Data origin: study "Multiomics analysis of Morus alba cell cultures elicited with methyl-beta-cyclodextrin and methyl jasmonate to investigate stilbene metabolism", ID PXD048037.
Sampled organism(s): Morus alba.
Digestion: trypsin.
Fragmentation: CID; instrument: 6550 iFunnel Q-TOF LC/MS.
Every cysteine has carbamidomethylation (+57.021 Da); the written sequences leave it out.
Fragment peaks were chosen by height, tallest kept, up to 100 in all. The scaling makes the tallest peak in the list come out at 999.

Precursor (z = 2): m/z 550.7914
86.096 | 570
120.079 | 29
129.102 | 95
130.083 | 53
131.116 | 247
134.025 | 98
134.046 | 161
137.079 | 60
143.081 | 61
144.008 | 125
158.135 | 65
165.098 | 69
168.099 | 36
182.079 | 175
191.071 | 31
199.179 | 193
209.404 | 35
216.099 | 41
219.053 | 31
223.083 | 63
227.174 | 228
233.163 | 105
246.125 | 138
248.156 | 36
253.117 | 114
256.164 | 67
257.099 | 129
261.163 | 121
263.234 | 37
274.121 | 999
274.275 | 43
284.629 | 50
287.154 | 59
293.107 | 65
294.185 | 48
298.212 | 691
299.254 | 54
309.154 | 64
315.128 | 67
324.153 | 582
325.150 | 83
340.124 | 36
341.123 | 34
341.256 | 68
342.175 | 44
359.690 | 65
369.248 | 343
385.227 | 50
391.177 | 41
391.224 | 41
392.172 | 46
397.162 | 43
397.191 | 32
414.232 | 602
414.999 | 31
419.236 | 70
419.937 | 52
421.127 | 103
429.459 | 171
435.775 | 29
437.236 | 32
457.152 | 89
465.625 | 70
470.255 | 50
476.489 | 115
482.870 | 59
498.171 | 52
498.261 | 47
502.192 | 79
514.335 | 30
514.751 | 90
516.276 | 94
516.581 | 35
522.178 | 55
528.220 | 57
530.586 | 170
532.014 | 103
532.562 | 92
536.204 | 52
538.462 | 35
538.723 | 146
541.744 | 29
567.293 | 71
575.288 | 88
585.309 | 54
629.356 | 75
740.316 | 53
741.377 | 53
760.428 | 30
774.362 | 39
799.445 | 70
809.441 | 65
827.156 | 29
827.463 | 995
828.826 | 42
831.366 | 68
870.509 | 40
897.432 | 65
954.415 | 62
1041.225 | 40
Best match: LCPTLPNGTK
P(correct): 90%
Modified residues: only the fixed ones
Chemical formula: C47H81N13O15S
Source protein: Tryptophan synthase (L484_017799, W9RBZ6)
Position in protein: 439-448
Order taken from the database: L1-C2, P3-T4, P6-G8, T9-K10
Peak assignments: 86.096 = imm. L/I, 129.102 = y1-H2O, 246.125 = a2, 248.156 = y2, 274.121 = b2, 414.232 = y8++, 498.261 = y5-H2O, 516.276 = y5, 567.293 = b5-H2O, 585.309 = b5, 629.356 = y6, 809.441 = y8-H2O, 827.463 = y8